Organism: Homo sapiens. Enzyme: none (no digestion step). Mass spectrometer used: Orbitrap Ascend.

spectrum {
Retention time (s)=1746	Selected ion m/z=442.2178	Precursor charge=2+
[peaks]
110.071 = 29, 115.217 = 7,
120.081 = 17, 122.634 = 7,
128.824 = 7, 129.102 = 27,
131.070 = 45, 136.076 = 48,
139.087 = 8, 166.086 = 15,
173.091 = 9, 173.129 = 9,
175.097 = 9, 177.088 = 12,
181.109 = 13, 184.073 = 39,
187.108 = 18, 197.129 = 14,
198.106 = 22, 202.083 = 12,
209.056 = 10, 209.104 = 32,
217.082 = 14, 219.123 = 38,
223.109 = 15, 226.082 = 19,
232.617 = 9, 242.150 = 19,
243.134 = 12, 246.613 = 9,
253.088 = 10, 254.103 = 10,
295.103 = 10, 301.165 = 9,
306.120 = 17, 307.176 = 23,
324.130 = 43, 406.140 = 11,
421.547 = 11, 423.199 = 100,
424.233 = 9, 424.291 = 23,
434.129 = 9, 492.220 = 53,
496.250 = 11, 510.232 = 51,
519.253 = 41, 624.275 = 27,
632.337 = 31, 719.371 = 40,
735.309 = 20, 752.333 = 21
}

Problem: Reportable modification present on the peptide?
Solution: None.

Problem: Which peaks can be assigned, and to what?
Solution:
  110.071 imm. H
  181.109 a2
  209.104 b2
  242.150 y2-18
  243.134 y2-17
  246.613 b5-18^2
  306.120 b3-18
  324.130 b3
  423.199 b4
  492.220 b5-18
  510.232 b5
  624.275 b6
  735.309 b7-17
  752.333 b7

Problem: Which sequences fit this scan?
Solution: HADVSNQL
Posterior probability: 0.98

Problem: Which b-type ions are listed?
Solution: b2, b3, b4, b5, b6 and b7.

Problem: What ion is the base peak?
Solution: The peak at m/z 423.199 is assigned to b4, which represents the first 4 residues (HADV), charge 1+.